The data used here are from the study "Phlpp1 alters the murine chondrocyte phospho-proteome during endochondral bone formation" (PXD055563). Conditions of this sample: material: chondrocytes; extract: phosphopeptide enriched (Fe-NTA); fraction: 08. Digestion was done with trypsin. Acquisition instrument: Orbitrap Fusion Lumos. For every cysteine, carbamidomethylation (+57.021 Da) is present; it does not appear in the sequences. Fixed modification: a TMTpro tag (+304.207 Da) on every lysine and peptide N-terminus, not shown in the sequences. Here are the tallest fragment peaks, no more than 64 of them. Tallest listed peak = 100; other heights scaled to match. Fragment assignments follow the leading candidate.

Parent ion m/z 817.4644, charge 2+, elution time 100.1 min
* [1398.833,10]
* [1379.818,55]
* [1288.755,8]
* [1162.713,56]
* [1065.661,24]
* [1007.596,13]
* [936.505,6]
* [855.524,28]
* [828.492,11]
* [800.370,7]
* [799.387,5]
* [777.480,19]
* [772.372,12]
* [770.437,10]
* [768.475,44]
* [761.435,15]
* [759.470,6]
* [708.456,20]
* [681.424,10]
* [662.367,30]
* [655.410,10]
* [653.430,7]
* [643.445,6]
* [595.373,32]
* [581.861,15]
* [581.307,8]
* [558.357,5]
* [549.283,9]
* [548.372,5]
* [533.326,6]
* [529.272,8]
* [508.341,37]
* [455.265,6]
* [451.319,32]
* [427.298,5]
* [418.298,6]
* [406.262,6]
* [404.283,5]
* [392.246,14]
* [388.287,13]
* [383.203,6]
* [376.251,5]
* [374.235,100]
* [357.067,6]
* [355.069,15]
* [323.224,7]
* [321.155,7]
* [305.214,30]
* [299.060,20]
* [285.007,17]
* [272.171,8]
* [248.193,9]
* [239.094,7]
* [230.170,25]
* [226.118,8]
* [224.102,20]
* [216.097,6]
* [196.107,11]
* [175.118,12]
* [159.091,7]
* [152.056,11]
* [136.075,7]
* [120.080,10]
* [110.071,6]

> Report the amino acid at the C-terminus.
That is lysine (K).

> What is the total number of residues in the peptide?
Number of residues: 9.

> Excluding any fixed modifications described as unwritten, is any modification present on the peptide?
Yes, list phosphorylation on S1.

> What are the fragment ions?
y1 (451.319), y2 (508.341), y3 (595.373), y4 (708.456), y5 (855.524), y7 (1065.661), y8 (1162.713), y8^2 (581.861), b4-98 (681.424), b5-98 (828.492), precursor-98^2 (768.475), int. PPIF (455.265), immonium F (120.080), tag ion (305.214)

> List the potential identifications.
S(+79.97)PPIFLSGK (99%)

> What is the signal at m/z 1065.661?
The ion y7 accounts for m/z 1065.661: the last 7 residues (PIFLSGK), charge 1+.

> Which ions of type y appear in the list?
y1, y2, y3, y4, y5, y7 and y8.

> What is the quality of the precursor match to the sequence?
The theoretical value, m/z 817.4641, yields a relative error of +0.3 ppm.

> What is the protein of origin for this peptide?
General transcription factor II-I (Gtf2i, Q3UHU8), residues 783 to 791.